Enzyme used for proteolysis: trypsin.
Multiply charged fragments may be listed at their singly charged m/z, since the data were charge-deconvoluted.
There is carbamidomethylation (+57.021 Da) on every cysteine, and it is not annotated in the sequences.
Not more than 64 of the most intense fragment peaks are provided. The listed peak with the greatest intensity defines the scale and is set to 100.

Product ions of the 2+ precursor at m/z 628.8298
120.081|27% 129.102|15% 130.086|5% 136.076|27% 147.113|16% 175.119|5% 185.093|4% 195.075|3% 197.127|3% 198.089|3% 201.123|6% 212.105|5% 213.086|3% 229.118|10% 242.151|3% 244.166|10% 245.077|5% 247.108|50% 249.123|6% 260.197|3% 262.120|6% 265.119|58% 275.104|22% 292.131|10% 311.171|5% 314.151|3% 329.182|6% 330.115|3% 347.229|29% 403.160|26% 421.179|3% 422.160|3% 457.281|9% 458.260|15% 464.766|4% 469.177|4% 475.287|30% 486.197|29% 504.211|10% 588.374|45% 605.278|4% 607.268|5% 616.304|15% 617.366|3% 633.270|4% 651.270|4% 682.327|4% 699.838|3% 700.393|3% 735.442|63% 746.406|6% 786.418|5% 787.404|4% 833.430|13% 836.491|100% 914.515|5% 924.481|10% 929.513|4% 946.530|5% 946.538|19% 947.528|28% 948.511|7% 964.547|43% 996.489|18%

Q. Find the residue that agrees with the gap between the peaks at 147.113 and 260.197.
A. The two peaks differ by 113.084; this matches leucine or isoleucine (L/I), residue mass 113.084.

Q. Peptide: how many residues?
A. 10 residues in total.

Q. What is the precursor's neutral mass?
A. Neutral mass = 2 × (m/z − 1.00728) = 1255.645 Da.

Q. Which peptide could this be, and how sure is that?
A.
1. EYQTFIQSLK	99%

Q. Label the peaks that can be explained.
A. 120.081 is immonium F, 129.102 is y1-H2O, 130.086 is y1-NH3, 136.076 is immonium Y, 147.113 is y1, 201.123 is internal SL, 242.151 is internal IQ, 249.123 is internal TF, 260.197 is y2, 265.119 is a2, 275.104 is b2-H2O, 292.131 is internal YQ, 311.171 is internal IQS-H2O, 329.182 is internal IQS, 347.229 is y3, 403.160 is b3-H2O, 457.281 is y4-H2O, 458.260 is y4-NH3, 475.287 is y4, 504.211 is b4-H2O, 588.374 is y5, 735.442 is y6, 836.491 is y7, 946.538 is y8-H2O, 947.528 is y8-NH3, 964.547 is y8

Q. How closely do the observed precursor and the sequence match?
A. The calculated value is m/z 628.8297, and the resulting error is +0.2 ppm.